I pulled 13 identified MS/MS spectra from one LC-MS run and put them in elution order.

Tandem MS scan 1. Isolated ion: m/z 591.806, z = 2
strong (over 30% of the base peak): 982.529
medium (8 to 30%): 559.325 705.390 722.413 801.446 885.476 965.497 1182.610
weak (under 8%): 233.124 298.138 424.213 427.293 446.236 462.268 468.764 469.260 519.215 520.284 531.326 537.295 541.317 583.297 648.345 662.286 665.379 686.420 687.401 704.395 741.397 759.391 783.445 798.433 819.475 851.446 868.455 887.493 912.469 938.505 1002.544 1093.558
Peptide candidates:
#1 AEPYGKIKNY, 99%
Peak labels: y3 +KNY at 424.213 | y4 +I at 537.295 | y5 +K at 665.379 | y6 +G at 722.413 | y7 +Y at 885.476 | y8 +P at 982.529 | b3 +AEP at 298.138 | b7 at 759.391 | b8 +K at 887.493 | y6-NH3 at 705.390 | y7-NH3 at 868.455 | y8-NH3 at 965.497 | y9-H2O at 1093.558 | b7-H2O at 741.397 | parent-NH3^2 at 583.297 | parent at 1182.610 | int(GKIK) at 427.293 | int(PYGK) at 446.236 | int(YGKI) at 462.268 | int(PYGKI) at 559.325

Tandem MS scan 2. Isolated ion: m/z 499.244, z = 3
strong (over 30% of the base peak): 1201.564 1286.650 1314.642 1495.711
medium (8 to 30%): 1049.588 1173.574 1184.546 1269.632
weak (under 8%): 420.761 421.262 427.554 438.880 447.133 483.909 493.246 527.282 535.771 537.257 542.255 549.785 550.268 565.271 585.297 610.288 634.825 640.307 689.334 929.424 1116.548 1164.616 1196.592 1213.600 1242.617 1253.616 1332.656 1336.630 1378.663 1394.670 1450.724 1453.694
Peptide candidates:
#1 TDDDRRWKAGLY, 99%
Peak labels: y8 at 1049.588 | y9 +D at 1164.616 | y11 +DD at 1394.670 | b4 at 447.133 | b8^2 at 537.257 | b10 +AG at 1201.564 | b11 +L at 1314.642 | y11-NH3^2 at 689.334 | b10-NH3 at 1184.546 | a10 at 1173.574 | a11 at 1286.650 | parent-H2O^3 at 493.246 | parent at 1495.711

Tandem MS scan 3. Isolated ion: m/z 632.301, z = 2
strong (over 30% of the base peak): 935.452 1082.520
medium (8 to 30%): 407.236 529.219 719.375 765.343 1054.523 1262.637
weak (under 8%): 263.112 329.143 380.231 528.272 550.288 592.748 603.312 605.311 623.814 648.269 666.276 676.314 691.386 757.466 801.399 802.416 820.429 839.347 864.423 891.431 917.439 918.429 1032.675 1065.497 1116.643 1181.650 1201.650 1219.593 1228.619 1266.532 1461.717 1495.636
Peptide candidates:
#1 AVVHPTNTDFY, 99%
Peak labels: y2 +FY at 329.143 | b4 at 407.236 | b7 +PTN at 719.375 | b8 +T at 820.429 | b9 +D at 935.452 | b10 +F at 1082.520 | y7-H2O at 839.347 | b8-H2O at 802.416 | b9-H2O at 917.439 | b9-NH3 at 918.429 | b10-NH3 at 1065.497 | a7 at 691.386 | a10 at 1054.523 | int(PTNTD) at 529.219

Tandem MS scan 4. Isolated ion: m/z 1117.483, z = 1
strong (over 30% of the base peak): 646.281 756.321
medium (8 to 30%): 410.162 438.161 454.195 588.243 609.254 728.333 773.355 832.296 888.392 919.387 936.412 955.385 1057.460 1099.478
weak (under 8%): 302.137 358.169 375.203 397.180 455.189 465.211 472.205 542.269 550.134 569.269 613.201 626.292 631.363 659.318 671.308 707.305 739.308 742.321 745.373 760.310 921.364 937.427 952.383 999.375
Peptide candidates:
#1 QTQNPGFYY, 99%
Peak labels: y5 at 646.281 | y6 +N at 760.310 | y7 +Q at 888.392 | b3 +QTQ at 358.169 | b4 +N at 472.205 | b5 +P at 569.269 | b6 +G at 626.292 | b7 +F at 773.355 | b8 +Y at 936.412 | b4-H2O at 454.195 | b4-NH3 at 455.189 | b6-NH3 at 609.254 | b7-NH3 at 756.321 | b8-NH3 at 919.387 | parent-H2O at 1099.478 | int(QNPG) at 397.180 | int(PGFY) at 465.211 | b8 iso1 at 937.427

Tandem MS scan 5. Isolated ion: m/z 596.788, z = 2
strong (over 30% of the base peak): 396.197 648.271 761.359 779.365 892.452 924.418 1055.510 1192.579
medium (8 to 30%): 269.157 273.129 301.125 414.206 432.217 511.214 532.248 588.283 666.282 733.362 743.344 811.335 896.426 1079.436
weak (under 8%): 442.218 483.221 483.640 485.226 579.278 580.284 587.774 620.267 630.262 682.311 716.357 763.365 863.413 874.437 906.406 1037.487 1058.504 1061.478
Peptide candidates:
#1 HYLPSYYHL, 99%
Peak labels: y2 +HL at 269.157 | y3 +Y at 432.217 | y5 +SY at 682.311 | y6 +P at 779.365 | y7 +L at 892.452 | y8 +Y at 1055.510 | b2 +HY at 301.125 | b3 +L at 414.206 | b6 +PSY at 761.359 | b7 +Y at 924.418 | b8 +H at 1061.478 | y7-H2O at 874.437 | y8-H2O at 1037.487 | b3-H2O at 396.197 | b5-H2O at 580.284 | b6-H2O at 743.344 | b7-H2O at 906.406 | a2 at 273.129 | a6 at 733.362 | a7 at 896.426 | parent-H2O^2 at 587.774 | parent-NH3^2 at 588.283 | parent at 1192.579 | int(PSYY) at 511.214 | int(PSYYH) at 648.271

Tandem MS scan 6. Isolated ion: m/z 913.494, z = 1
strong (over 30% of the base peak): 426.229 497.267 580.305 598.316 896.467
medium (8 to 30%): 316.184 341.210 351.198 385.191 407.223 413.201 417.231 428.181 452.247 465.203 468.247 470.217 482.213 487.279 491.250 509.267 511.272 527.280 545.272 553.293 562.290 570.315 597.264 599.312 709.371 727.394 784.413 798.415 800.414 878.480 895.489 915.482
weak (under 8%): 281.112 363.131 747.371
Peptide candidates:
#1 APSIQTPSL, 90%
Peak labels: y3 +PSL at 316.184 | y4 +T at 417.231 | b5 at 497.267 | b6 +T at 598.316 | y5-H2O at 527.280 | y7-H2O at 727.394 | b4-H2O at 351.198 | b6-H2O at 580.305 | a6 at 570.315 | parent-H2O at 895.489 | parent-NH3 at 896.467 | int(PSIQ) at 426.229 | b6 iso1 at 599.312

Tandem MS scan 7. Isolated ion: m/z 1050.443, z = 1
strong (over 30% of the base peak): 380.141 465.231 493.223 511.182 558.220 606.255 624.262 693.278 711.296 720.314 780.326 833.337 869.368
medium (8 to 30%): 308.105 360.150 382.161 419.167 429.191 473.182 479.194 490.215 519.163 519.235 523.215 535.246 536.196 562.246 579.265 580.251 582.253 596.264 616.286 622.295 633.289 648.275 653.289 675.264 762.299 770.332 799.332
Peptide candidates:
#1 TYDLMSSAY, 99%
Peak labels: y5 at 558.220 | b3 +TYD at 380.141 | b4 +L at 493.223 | b5 +M at 624.262 | b6 +S at 711.296 | b8 +SA at 869.368 | y6-H2O at 653.289 | b5-H2O at 606.255 | b6-H2O at 693.278 | b7-H2O at 780.326 | a4 at 465.231 | a5 at 596.264 | int(DLM) at 360.150 | int(YDLM) at 523.215

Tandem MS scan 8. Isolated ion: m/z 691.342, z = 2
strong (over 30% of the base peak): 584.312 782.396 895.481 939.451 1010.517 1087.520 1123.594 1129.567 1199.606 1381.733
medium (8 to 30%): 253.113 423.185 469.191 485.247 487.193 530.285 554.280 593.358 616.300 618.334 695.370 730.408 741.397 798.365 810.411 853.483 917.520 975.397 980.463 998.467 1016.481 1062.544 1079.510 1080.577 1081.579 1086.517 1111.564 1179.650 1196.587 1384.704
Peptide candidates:
#1 EELDISKNSLSF, 99%
Peak labels: y2 +SF at 253.113 | y6 at 695.370 | y7 +S at 782.396 | y8 +I at 895.481 | y9 +D at 1010.517 | y10 +L at 1123.594 | b4 at 487.193 | b9 at 1016.481 | b10 +L at 1129.567 | b4-H2O at 469.191 | b7-NH3 at 798.365 | b9-H2O at 998.467 | b10-H2O at 1111.564
Probably co-isolated: RVNDVPEEFLY, charge 2, m/z 690.85; its peaks: b4 at 485.247 | b5 at 584.312 | b7 at 810.411 | b8 at 939.451 | b9 at 1086.517 | b10 at 1199.606

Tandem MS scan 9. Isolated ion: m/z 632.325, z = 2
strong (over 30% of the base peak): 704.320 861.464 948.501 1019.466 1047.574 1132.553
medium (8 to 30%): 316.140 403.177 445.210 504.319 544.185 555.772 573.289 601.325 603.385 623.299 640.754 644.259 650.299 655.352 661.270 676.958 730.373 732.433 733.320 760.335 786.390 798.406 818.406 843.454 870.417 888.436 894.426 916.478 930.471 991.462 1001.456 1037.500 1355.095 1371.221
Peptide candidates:
#1 SEVSEEVKMLI, 99%
Peak labels: y4 at 504.319 | y5 +V at 603.385 | y6 +E at 732.433 | y7 +E at 861.464 | y8 +S at 948.501 | y9 +V at 1047.574 | b4 at 403.177 | b6 +EE at 661.270 | b7 +V at 760.335 | b8 +K at 888.436 | b9 +M at 1019.466 | b10 +L at 1132.553 | y7-H2O at 843.454 | y8-H2O at 930.471 | b8-H2O at 870.417 | b9-H2O at 1001.456 | a9 at 991.462

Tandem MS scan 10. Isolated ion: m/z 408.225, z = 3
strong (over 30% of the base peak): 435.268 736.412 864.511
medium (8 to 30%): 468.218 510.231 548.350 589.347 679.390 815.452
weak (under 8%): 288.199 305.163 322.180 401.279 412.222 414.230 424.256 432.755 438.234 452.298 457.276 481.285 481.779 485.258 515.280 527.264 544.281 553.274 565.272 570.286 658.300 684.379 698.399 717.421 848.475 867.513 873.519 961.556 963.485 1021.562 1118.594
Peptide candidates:
#1 NFPKGMLLRF, 99%
Peak labels: y2 +RF at 322.180 | y3 +L at 435.268 | y4 +L at 548.350 | y5 +M at 679.390 | y6 +G at 736.412 | y7 +K at 864.511 | y7^2 at 432.755 | y8 +P at 961.556 | y8^2 at 481.285 | b5 at 544.281 | b6-NH3 at 658.300

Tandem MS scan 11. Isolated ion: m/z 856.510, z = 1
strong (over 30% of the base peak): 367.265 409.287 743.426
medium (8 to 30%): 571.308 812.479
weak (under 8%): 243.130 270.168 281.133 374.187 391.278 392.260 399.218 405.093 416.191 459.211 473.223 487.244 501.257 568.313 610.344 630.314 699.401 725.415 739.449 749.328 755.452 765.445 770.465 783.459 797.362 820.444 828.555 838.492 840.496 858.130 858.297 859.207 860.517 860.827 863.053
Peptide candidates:
#1 LPVVASGTL, 90%
Peak labels: y8 at 743.426 | b4 at 409.287 | b8 at 725.415 | b4-H2O at 391.278 | parent-H2O at 838.492

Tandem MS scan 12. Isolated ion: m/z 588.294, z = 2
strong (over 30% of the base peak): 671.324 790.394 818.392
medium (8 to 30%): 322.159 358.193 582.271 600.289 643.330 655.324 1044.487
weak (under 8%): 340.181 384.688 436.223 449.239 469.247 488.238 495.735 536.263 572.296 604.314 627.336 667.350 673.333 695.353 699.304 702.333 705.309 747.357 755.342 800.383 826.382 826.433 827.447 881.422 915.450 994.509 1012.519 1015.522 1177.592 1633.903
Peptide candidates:
#1 YWLHAFPEL, 99%
Peak labels: y3 +PEL at 358.193 | y7 at 826.433 | y8 +W at 1012.519 | b4 at 600.289 | b5 +A at 671.324 | b6 +F at 818.392 | b7 +P at 915.450 | b8 +E at 1044.487 | y3-H2O at 340.181 | y6-H2O at 695.353 | y8-H2O at 994.509 | b6-H2O at 800.383 | a4 at 572.296 | a5 at 643.330 | a6 at 790.394 | int(LHAF) at 469.247

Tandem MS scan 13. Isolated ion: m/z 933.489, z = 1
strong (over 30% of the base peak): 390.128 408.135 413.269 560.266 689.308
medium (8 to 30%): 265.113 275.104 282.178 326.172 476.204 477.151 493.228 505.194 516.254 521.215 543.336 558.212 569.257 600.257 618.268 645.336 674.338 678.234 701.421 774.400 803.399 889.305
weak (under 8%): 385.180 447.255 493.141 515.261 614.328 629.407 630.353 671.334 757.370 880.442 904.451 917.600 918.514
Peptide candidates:
#1 EYDLPALL, 99%
Peak labels: y4 at 413.269 | b3 +EYD at 408.135 | b4 +L at 521.215 | b5 +P at 618.268 | b6 +A at 689.308 | b5-H2O at 600.257 | a2 at 265.113 | a4 at 493.228 | int(LPA) at 282.178 | int(DLP) at 326.172

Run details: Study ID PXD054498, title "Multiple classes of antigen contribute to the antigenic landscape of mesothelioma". Organism of origin: Homo sapiens. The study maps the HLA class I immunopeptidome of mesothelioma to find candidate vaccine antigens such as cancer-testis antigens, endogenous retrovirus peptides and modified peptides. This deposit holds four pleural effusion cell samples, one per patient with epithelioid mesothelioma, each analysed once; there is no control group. Recorded for this sample: material: pleural effusion cells; clinical group: epithelioid malignant pleural mesothelioma; extract: HLA class I peptides (W6/32 immunoprecipitation). Enzyme: none (no digestion step). Instrument of acquisition: Bruker Daltonics timsTOF series.